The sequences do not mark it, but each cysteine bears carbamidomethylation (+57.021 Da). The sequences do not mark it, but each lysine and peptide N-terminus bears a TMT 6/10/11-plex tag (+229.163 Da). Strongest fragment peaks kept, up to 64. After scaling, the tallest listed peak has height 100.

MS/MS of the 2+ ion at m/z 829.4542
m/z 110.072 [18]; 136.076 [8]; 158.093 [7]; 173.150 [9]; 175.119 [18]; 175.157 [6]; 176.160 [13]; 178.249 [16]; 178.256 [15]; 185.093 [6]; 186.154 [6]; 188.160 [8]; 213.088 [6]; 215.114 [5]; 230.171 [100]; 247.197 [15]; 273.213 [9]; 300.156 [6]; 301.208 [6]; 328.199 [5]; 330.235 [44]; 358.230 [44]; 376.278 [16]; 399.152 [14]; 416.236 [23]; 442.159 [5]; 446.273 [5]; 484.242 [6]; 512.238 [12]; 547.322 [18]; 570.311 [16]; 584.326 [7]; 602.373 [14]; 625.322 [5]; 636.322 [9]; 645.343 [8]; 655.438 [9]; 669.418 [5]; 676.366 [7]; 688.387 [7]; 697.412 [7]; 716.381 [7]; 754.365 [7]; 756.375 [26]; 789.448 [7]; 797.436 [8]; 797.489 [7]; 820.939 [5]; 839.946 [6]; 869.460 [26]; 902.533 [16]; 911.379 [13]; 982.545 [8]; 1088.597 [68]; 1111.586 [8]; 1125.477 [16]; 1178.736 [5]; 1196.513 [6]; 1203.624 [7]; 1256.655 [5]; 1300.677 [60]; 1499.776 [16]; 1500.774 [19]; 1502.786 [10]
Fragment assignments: y1-NH3 158.09; y1 175.12; internal PN[Deamidated]-CO 185.09; internal PN[Deamidated] 213.09; y2-NH3 215.11; intact tag 230.17; internal GEL 300.16; y3-NH3 328.20; a1 330.24; b1 358.23; internal PN[Deamidated]GE 399.15; y4 446.27; internal PN[Deamidated]GEL 512.24; y5 547.32; b3 570.31; internal PN[Deamidated]GELL 625.32; y6 676.37; b5 756.38; y7 789.45; p-NH3^2 820.94; b6 869.46; y8 902.53; b7 982.55; y10 1088.60; b8 1111.59; y11 1203.62; y12 1300.68
ID: QPN[Deamidated]GELLETTIGR, probability 0.99
Mods: deamidation on N3
From protein: DNA-directed RNA polymerase subunit beta' (rpoC, Q250N9)
Protein positions: 547-559
Protein's organism: Desulfitobacterium hafniense
Order not fixed by the main ion series: G4-E5, T10-G12

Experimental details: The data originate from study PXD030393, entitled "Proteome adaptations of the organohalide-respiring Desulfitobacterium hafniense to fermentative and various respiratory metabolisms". Sample organism: Desulfitobacterium hafniense DCB-2. Sample details: strain: DCB-2; material: cells; extract: OFF-Gel peptide fraction; fraction: 01. The proteins were cleaved with trypsin. The instrument in this experiment was Orbitrap Fusion Lumos; ions were fragmented by HCD.